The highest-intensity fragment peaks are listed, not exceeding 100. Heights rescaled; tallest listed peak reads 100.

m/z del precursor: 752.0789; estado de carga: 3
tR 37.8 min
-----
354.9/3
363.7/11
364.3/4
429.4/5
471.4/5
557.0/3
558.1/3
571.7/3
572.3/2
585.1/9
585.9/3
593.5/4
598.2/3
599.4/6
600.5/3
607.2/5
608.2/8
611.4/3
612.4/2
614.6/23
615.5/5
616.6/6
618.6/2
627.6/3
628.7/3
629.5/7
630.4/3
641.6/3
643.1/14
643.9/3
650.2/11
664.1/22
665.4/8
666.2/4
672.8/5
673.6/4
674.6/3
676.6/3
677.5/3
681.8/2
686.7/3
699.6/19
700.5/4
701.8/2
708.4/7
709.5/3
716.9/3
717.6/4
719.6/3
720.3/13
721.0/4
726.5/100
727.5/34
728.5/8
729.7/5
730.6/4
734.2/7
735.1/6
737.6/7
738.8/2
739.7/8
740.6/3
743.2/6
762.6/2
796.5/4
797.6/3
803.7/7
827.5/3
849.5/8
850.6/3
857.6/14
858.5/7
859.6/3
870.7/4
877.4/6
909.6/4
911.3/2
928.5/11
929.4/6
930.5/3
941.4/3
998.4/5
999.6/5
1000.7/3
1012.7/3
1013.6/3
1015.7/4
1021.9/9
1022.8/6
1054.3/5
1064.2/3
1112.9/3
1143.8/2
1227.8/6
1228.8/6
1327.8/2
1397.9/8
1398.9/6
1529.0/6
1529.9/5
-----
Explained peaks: 363.7 is y7^2; 471.4 is y4; 557.0 is b10^2; 585.1 is y16^3; 614.6 is b11^2; 629.5 is y6; 630.4 is y6 isotope; 664.1 is b12^2; 699.6 is b13^2; 726.5 is y7; 727.5 is y7 isotope; 857.6 is y8; 858.5 is y8 isotope; 870.7 is b8; 928.5 is y9; 929.4 is y9 isotope; 1021.9 is y19^2; 1112.9 is b10; 1227.8 is b11; 1228.8 is b11 isotope; 1397.9 is b13; 1398.9 is b13 isotope; 1529.0 is b14; 1529.9 is b14 isotope
Plausible peptides: {"VISSDRVLELDVAMPGTPRAK": 0.99}
PTMs: none
Elemental formula: C97H168N28O31S
Error: -0.1 ppm
Bonds covered: 10 of 20
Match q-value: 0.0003
Protein match: Organic hydroperoxide resistance protein OhrA (ohrA, O34762)
Measured neutral mass: 2253.215 Da
Residues whose order the peaks leave open: V1-I2, S3-D5, R6-L8, E9-L10, G16-T17, P18-K21

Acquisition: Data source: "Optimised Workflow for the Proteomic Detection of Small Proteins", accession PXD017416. Sample: Bacillus subtilis subsp. subtilis str. 168. The sample: strain: 168 trp+; material: cells (intracellular proteins); extract: Lys-C digest; method: LTQ Orbitrap Elite, CID. Frag. method: CID. Low-resolution MS/MS; allow 0.5 m/z on fragment masses.